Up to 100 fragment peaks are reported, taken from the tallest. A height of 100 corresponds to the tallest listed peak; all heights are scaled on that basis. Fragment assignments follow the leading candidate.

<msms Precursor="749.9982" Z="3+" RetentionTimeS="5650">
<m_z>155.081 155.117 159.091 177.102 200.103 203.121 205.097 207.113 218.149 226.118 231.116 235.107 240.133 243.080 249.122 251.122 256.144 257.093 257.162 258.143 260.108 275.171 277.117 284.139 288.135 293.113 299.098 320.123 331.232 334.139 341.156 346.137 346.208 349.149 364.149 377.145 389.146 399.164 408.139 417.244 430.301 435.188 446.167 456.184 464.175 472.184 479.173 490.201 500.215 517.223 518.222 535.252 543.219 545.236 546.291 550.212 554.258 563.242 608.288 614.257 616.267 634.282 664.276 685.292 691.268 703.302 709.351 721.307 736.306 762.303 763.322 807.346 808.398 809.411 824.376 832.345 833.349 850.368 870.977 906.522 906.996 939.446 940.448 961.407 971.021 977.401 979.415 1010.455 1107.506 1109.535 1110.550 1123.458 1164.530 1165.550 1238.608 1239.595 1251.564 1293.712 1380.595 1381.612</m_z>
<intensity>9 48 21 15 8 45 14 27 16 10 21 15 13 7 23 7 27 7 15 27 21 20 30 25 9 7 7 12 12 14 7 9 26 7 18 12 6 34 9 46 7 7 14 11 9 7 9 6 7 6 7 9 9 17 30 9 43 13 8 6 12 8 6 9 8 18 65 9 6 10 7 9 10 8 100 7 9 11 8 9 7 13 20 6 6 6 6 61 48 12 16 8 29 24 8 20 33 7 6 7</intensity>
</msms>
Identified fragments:
275.171  y2+
346.208  y3+
417.244  y4+
546.291  y5+
709.351  y6+
824.376  y7+
1010.455  y8+
1107.506  y9+
554.258  y9++
1164.530  y10+
1251.564  y11+
1380.595  y12+
205.097  b2+
320.123  b3+
377.145  b4+
464.175  b5+
563.242  b6+
634.282  b7+
721.307  b8+
257.162  y2-H2O+
258.143  y2-NH3+
807.346  y7-NH3+
446.167  b5-H2O+
545.236  b6-H2O+
616.267  b7-H2O+
703.302  b8-H2O+
850.368  b9-H2O+
979.415  b10-H2O+
1123.458  b12-H2O+
177.102  a2+
349.149  a4+
535.252  a6+
155.081  internal GP
200.103  internal AQ
207.113  internal SF-CO
235.107  internal SF
249.122  internal FE-CO
256.144  internal PW-CO
277.117  internal FE
284.139  internal PW
293.113  internal YE
346.137  internal SFE-H2O
364.149  internal SFE
399.164  internal PWD
408.139  internal DYE
435.188  internal ASFE
456.184  internal GPWD
479.173  internal DYEA
691.268  internal PWDYE
762.303  internal PWDYEA
159.091  immonium W
Ranking:
1. FGDGSVASFESGPWDYEAAQK [near certain, 99%]
Formula: C101H138N24O35
Calculated monoisotopic mass: 2246.9756 Da
Matched intensity: 66%
Backbone bonds with an ion: 18 of 20
Taxon: Streptococcus mutans
Residues the ladder does not order: F1-G2, Q20-K21

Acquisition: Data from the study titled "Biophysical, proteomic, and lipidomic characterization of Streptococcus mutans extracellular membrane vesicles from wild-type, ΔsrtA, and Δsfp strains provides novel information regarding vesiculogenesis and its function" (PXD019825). This sample is of Streptococcus mutans serotype C origin. Sample conditions: material: cytoplasmic membrane; medium: Terleckyj defined medium; genotype: srtA deletion. Digestion was done with trypsin. Data acquired on Q Exactive HF.